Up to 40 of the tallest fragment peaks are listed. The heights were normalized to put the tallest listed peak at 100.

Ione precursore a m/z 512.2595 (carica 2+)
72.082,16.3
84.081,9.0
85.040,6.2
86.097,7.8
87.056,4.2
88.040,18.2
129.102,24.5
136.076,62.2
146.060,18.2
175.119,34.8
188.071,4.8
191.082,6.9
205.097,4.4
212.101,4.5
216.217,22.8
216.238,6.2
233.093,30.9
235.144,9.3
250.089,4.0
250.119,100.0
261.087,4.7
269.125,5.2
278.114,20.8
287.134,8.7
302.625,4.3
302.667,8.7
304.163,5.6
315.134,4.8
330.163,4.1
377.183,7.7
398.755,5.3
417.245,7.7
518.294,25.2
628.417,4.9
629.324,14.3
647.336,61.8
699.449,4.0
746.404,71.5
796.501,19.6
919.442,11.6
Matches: {"NYVETIER": "confident"}
PTMs: none | Error: +1.1 ppm | Cleavages seen: 6 of 7 | From protein: Adenylosuccinate synthetase (EmuJ_001056900, A0A068YL28) | Protein's organism: Echinococcus multilocularis | Order taken from the database: N1-Y2
Interpreted peaks: y1 at 175.119, y2 at 304.163, y3 at 417.245, y4 at 518.294, y5 at 647.336, y6 at 746.404, b2 at 278.114, b3 at 377.183, y2-NH3 at 287.134, y5-H2O at 629.324, b2-NH3 at 261.087, a1 at 87.056, a2 at 250.119, Imm-V at 72.082, Imm-L/I at 86.097, Imm-Y at 136.076

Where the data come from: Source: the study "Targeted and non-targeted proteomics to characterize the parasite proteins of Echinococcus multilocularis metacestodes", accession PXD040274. Origin (species): Echinococcus multilocularis. Sample conditions: material: metacestode vesicle tissue; method: nanoLC C18, Q Exactive, data-dependent label-free. Proteins were cut into peptides with trypsin. Frag. method: HCD.